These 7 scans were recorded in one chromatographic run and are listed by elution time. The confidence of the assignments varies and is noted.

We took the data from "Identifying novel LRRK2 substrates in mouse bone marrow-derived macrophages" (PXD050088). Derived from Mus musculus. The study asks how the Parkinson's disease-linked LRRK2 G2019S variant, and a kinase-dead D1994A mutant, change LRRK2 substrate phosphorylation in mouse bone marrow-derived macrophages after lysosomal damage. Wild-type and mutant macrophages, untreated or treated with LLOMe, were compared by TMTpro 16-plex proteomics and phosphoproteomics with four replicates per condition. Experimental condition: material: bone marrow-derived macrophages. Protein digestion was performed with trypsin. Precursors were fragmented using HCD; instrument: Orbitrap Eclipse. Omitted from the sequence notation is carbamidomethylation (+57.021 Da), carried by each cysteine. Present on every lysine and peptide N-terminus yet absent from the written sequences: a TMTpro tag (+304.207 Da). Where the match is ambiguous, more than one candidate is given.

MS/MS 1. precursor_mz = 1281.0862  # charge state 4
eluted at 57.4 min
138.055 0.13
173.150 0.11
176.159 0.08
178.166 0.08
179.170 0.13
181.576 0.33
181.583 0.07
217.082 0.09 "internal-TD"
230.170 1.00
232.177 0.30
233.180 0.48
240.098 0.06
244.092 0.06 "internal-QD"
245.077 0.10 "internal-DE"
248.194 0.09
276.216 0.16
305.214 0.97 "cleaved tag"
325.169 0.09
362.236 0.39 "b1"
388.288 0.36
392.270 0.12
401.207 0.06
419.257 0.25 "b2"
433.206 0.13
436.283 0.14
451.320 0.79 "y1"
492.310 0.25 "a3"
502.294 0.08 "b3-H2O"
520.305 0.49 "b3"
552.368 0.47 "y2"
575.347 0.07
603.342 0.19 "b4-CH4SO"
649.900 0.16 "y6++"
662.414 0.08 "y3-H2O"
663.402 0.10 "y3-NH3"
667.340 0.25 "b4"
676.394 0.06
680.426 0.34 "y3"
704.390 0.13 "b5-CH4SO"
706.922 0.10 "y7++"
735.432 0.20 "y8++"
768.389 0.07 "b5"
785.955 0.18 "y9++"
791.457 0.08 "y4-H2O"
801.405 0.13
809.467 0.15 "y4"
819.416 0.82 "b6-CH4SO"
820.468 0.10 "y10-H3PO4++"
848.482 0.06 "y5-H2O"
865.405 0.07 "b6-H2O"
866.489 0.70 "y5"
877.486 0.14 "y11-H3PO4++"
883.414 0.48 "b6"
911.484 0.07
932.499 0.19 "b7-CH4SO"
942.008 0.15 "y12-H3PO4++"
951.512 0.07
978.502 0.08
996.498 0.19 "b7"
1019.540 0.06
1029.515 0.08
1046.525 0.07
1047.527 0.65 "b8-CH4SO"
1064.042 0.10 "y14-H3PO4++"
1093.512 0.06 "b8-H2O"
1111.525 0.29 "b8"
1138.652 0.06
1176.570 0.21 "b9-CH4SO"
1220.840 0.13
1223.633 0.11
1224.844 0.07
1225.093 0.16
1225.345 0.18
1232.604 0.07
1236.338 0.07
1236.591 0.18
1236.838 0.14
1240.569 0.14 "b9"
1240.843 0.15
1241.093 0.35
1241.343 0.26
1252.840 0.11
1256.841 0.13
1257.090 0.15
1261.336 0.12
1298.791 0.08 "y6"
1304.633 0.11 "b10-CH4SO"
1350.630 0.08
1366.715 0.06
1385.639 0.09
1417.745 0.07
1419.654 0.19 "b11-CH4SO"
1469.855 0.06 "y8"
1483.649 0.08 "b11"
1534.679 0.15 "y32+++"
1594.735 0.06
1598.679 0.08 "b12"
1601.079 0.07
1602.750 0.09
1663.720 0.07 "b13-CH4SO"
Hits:
  GGTM[Oxidation]TDLDEQDDESM[Oxidation]ETTGKDEDENS[Phospho]TGNKGEQTK, very likely, 95%
Mods: oxidation on M4, oxidation on M15 and phosphorylation on S26
Chemical formula: C178[13C]28H335N46[15N]8O89PS2
Calculated monoisotopic mass: 5120.3229 Da
Explained intensity: 60%
Bond coverage: 20 of 34

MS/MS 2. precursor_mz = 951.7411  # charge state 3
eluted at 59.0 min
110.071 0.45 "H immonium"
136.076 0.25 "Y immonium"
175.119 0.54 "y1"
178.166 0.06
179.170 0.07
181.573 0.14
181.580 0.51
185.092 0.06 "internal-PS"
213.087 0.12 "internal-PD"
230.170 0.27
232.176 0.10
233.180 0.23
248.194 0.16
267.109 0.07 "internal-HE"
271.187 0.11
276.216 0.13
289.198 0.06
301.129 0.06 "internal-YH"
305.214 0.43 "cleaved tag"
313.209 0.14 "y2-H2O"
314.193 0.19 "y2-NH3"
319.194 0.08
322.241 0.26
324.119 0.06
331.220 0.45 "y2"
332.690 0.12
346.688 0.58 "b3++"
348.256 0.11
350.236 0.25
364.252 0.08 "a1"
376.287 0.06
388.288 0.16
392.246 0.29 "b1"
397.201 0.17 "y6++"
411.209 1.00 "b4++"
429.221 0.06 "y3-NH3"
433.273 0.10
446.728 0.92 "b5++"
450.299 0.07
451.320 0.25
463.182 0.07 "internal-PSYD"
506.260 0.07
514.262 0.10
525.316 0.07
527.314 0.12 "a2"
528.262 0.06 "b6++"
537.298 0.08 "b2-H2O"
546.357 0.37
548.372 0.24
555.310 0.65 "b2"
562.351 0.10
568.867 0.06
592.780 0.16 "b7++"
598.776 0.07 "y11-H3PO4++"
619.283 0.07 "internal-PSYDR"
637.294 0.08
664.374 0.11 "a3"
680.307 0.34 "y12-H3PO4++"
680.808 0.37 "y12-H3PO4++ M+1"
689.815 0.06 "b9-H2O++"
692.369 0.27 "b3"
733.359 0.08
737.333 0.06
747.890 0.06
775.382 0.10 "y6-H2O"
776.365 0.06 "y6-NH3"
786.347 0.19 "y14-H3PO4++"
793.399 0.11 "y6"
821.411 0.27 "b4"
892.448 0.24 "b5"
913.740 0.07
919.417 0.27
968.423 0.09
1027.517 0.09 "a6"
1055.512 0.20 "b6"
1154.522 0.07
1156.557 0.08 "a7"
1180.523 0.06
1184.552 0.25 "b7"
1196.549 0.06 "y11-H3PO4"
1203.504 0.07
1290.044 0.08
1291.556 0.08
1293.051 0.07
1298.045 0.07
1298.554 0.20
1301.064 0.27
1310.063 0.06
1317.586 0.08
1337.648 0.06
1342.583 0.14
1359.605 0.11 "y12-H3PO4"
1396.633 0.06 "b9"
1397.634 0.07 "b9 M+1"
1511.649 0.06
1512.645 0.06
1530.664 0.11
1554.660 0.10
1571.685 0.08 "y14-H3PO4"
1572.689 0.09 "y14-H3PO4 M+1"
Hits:
  SYHEAYEPDYGGGYS[Phospho]PSYDRR, near certain, 99%
Mods: phosphorylation on S15
Chemical formula: C117[13C]7H171N30[15N]2O44P
Calculated monoisotopic mass: 2852.2040 Da
Explained intensity: 61%
Bond coverage: 11 of 20

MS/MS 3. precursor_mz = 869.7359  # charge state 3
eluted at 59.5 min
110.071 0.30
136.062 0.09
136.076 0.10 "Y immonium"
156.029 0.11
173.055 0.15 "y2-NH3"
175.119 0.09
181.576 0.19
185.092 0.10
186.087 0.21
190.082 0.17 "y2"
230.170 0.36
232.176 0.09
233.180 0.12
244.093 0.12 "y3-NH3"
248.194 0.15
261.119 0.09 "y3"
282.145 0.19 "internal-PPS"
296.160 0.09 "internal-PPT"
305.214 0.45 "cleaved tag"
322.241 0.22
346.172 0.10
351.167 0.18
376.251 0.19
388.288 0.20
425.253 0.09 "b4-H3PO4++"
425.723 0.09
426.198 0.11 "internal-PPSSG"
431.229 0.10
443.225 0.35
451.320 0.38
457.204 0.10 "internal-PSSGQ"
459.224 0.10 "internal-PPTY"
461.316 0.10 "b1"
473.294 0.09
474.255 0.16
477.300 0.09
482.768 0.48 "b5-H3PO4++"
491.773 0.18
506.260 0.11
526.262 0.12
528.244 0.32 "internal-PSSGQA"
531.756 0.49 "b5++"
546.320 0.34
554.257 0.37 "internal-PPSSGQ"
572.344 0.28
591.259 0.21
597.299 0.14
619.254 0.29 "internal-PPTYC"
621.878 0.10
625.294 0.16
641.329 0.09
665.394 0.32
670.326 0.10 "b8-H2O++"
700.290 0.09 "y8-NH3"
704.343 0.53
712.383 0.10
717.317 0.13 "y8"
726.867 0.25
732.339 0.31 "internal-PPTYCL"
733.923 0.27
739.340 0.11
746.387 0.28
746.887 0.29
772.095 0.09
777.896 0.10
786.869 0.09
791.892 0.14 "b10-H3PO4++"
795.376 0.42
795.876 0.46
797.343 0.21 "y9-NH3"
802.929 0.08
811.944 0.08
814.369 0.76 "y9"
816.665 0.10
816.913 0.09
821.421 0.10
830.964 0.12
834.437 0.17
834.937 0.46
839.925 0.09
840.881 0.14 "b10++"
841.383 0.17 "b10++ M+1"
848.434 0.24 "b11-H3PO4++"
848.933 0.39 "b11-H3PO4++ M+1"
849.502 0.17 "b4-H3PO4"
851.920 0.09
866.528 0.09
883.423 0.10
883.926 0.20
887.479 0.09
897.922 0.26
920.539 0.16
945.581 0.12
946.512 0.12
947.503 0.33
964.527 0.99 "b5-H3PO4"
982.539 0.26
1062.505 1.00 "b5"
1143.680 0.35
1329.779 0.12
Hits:
  RRYS[Phospho]DPPTYCLPPSSGQANG, very likely, 90%
Mods: phosphorylation on S4
Chemical formula: C102[13C]7H169N30[15N]2O38PS
Calculated monoisotopic mass: 2606.1909 Da
Explained intensity: 41%
Bond coverage: 7 of 19

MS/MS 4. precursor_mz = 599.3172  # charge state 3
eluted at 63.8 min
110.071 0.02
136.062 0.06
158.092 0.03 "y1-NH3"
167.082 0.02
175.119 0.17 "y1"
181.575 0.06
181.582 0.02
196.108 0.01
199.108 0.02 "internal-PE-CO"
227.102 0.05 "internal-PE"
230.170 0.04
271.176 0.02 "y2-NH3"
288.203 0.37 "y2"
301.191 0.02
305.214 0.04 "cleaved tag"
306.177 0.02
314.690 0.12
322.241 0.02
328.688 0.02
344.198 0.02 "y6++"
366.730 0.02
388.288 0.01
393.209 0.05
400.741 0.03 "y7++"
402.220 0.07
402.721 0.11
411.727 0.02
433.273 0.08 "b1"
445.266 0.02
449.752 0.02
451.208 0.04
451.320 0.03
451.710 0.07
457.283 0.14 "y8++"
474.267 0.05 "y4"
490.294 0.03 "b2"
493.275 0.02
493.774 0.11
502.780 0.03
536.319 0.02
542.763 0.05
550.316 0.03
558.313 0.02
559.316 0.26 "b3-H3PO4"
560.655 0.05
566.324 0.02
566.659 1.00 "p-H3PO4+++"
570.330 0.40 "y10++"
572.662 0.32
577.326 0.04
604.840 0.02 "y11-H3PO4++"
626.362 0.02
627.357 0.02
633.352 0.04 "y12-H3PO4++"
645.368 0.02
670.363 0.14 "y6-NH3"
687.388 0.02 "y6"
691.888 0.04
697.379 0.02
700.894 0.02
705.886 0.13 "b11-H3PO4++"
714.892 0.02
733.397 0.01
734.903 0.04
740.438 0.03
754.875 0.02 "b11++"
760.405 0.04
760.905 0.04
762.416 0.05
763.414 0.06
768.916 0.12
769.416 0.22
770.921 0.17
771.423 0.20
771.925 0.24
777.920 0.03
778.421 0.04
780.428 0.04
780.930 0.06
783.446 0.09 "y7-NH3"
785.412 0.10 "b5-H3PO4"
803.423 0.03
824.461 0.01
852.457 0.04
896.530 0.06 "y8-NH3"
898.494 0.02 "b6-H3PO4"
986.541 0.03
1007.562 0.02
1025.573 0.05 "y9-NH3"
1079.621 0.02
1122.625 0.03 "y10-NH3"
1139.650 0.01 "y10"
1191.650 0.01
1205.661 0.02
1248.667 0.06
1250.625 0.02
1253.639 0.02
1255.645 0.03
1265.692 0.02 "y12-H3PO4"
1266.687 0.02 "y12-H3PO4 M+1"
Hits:
  QGS[Phospho]PELLGRGELR, near certain, 99%
Mods: phosphorylation on S3
Chemical formula: C67[13C]7H128N21[15N]2O26P
Calculated monoisotopic mass: 1794.9314 Da
Explained intensity: 50%
Bond coverage: 9 of 12
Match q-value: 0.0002

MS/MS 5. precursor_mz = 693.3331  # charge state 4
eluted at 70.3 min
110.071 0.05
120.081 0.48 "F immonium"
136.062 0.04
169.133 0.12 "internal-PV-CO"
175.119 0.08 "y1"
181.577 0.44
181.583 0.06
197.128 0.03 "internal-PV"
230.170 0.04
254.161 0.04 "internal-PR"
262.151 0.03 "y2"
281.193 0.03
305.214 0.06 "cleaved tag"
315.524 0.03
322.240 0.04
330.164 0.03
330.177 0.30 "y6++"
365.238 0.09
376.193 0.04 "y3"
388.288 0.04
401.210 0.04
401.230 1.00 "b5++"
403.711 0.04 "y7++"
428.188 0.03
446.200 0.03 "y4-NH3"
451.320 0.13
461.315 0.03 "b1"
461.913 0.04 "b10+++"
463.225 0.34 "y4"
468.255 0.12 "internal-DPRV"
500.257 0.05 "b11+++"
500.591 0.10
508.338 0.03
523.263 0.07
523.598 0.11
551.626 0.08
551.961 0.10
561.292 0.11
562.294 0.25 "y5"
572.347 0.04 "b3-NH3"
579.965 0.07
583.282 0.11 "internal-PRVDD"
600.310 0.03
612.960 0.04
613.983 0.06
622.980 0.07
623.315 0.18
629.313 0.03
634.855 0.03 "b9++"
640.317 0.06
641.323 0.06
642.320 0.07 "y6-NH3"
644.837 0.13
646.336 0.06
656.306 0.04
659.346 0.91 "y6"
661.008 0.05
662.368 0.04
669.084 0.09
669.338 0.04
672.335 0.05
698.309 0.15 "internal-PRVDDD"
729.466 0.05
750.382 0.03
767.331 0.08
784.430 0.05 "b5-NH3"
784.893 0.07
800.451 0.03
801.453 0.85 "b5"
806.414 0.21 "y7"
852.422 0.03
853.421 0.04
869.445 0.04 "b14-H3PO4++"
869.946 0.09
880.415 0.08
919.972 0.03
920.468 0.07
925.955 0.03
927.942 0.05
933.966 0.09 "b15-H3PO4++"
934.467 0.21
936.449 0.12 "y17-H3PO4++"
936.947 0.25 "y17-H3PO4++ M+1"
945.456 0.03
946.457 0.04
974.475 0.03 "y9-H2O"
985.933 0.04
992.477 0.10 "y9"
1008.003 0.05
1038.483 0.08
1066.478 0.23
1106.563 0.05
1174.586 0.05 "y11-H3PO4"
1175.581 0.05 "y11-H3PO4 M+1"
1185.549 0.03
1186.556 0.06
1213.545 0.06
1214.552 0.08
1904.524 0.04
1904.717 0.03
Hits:
  RGAPDPRVDDDS[Phospho]LGEFPVSNSR, near certain, 99%
Mods: phosphorylation on S12
Chemical formula: C107[13C]7H182N33[15N]2O43P
Calculated monoisotopic mass: 2769.3044 Da
Explained intensity: 58%
Bond coverage: 13 of 21
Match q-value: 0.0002

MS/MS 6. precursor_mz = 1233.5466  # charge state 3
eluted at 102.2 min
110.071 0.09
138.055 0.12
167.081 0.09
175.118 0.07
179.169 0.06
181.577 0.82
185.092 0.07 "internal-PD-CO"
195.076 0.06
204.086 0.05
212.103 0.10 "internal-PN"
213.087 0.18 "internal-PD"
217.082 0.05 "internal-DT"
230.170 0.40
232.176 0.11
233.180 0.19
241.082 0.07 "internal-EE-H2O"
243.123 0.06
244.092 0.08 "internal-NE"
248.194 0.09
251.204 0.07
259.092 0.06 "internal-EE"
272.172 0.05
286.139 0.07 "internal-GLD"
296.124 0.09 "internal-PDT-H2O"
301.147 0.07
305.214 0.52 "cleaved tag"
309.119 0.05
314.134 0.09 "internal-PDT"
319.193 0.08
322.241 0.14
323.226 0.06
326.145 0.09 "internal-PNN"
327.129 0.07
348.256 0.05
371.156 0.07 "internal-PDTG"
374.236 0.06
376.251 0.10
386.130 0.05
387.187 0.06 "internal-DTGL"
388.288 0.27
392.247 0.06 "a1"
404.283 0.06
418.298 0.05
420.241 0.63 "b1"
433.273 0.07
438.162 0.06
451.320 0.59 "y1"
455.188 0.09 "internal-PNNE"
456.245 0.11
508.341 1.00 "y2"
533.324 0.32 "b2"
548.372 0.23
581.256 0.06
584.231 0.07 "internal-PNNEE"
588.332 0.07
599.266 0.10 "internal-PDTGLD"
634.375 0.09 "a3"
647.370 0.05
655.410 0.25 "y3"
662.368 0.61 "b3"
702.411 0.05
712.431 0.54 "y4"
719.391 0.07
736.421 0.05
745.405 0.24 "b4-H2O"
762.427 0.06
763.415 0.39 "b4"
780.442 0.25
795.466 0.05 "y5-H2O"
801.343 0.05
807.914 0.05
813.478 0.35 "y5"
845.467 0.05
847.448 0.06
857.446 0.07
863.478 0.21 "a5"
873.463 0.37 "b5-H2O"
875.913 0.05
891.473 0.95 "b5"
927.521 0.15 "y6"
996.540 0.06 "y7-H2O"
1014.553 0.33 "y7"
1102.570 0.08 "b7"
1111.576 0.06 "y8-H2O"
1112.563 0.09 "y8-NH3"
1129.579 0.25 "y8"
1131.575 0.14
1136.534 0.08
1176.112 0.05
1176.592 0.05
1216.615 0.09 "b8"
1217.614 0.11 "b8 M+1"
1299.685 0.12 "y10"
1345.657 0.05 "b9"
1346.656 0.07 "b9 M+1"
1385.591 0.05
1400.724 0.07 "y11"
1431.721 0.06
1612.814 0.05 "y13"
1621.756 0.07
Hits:
  DLETQPNNEEENSDS[Phospho]PDTGLDSNTGFGK, likely, 70%
  DLETQPNNEEENS[Phospho]DSPDTGLDSNTGFGK, long shot, 15%
Too few site-determining ions to place the modification firmly.

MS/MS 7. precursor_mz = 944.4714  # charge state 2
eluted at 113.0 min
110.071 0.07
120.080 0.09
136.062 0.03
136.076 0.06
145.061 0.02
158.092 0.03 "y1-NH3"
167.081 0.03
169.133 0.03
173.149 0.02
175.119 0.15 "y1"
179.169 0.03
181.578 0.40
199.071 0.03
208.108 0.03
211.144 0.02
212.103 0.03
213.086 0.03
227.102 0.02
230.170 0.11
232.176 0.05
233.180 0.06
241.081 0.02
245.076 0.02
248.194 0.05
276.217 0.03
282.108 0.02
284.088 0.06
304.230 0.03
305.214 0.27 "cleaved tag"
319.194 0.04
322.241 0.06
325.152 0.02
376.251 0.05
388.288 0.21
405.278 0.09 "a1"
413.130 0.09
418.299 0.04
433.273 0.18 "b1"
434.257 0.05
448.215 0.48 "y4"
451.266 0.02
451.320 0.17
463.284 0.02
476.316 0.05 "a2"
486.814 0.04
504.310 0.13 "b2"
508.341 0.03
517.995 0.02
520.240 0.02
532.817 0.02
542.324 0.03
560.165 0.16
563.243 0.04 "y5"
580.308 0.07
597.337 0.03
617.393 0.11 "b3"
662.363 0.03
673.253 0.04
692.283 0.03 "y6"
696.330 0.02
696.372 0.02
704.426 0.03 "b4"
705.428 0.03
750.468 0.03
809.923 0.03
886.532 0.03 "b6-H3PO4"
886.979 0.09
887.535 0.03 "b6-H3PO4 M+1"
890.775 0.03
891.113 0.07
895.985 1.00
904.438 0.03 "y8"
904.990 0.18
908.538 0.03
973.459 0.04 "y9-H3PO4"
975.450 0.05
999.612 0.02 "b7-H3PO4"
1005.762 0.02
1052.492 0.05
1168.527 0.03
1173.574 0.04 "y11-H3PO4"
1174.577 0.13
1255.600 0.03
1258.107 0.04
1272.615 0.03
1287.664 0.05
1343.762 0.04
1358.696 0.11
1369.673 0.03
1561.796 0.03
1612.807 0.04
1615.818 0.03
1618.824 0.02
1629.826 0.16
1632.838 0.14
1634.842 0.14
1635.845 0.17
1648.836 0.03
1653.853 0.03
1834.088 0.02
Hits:
  QAISLS[Phospho]LVEDGSER, near certain, 98%
Mods: phosphorylation on S6
Chemical formula: C70[13C]7H132N19[15N]2O31P
Calculated monoisotopic mass: 1886.9311 Da
Explained intensity: 24%
Bond coverage: 9 of 13
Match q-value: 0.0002